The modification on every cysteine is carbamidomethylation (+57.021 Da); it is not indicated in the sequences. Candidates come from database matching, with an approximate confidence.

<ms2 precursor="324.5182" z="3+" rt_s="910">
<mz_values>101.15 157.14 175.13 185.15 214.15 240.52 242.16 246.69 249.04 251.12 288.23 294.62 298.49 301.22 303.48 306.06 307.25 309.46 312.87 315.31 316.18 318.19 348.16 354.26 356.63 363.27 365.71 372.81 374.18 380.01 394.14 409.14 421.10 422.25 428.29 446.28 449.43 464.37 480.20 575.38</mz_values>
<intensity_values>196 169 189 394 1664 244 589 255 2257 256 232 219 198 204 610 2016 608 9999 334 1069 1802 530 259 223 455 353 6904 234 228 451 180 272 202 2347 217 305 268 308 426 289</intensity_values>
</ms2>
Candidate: QVIFQNSK[+8.0142]
Assignment confidence: uncertain, 55%
Identified fragments: 242.16 [y_2+] | 316.18 [y_5++] | 365.71 [b_6++] | 372.81 [y_6++] | 422.25 [y_7++]

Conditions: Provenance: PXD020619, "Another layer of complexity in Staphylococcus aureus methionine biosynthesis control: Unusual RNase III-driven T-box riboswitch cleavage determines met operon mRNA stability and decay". The sample material stems from Staphylococcus aureus subsp. aureus str. Newman. Proteins were digested with trypsin. Fragmentation method: CID. The fragment scans are low resolution (about ±0.5 m/z).